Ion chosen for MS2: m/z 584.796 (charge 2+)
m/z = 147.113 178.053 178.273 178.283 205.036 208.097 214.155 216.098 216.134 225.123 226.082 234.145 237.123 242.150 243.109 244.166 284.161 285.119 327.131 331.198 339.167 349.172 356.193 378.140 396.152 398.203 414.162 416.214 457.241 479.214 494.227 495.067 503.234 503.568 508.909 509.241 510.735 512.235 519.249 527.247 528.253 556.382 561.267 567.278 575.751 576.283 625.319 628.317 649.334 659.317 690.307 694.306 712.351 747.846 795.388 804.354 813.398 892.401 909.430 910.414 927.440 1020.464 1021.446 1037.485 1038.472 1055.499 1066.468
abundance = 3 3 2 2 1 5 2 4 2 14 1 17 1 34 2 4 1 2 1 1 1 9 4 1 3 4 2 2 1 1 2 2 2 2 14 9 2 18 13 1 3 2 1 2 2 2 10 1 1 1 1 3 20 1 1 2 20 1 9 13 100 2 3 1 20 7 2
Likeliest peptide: LQNTSLYDSK 0.99
Modifications: none
Formula: C50H81N13O19
Theoretical neutral mass: 1167.5772 Da
Explained intensity: 79%
Backbone bonds with an ion: 9 of 9
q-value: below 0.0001
Organism: Homo sapiens
Neutral mass: 1167.577 Da
Ion assignments: 147.113 [y1]; 214.155 [a2]; 216.098 [internal NT]; 216.134 [y2-H2O]; 225.123 [b2-NH3]; 234.145 [y2]; 242.150 [b2]; 243.109 [internal QN]; 339.167 [b3-NH3]; 349.172 [y3]; 356.193 [b3]; 416.214 [internal NTSL]; 457.241 [b4]; 479.214 [internal SLYD]; 494.227 [y4-H2O]; 512.235 [y4]; 519.249 [y9-H2O(2+)]; 527.247 [b5-NH3]; 528.253 [y9(2+)]; 576.283 [precursor-NH3(2+)]; 625.319 [y5]; 712.351 [y6]; 795.388 [y7-H2O]; 813.398 [y7]; 909.430 [y8-H2O]; 910.414 [y8-NH3]; 927.440 [y8]; 1037.485 [y9-H2O]; 1038.472 [y9-NH3]; 1055.499 [y9]

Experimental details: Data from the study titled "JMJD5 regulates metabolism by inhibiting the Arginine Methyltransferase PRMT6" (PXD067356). Organisms in this study: Homo sapiens and Mus musculus. Digestion: trypsin. Instrument used: Orbitrap Fusion Lumos. Fragmentation used: HCD.